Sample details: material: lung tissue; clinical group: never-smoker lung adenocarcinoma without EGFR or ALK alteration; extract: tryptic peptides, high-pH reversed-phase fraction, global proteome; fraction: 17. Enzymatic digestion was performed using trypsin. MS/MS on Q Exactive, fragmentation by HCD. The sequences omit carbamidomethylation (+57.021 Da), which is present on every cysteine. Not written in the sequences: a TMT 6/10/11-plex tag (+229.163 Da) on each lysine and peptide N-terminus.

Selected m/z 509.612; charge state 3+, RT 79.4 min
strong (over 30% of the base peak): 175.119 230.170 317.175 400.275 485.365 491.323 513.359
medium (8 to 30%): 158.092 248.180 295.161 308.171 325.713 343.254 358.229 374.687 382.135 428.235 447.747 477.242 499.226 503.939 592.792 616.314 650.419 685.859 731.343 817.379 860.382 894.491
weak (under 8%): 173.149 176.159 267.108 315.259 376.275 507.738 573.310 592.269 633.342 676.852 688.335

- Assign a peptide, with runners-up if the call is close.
  LGIHEDSTNRR - very high, 99%

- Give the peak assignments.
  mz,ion
158.092,y1-NH3
175.119,y1
230.170,whole tag
267.108,int. HE
308.171,y5-H2O²⁺
315.259,a1
317.175,y5²⁺
325.713,b4²⁺
343.254,b1
374.687,y6²⁺
382.135,int. HED
400.275,b2
428.235,y3-NH3
447.747,b6²⁺
485.365,a3
499.226,y8-NH3²⁺
503.939,precursor-NH3³⁺
507.738,y8²⁺
513.359,b3
592.792,y10²⁺
616.314,y5-NH3
633.342,y5
650.419,b4
731.343,y6-NH3
860.382,y7-NH3
894.491,b6

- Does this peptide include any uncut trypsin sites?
  missed=1; after R10.

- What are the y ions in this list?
  y1, y5, y6, y8 and y10.

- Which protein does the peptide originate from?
  Heat shock protein HSP 90-beta (HSP90AB1, P08238), residues 439 to 449.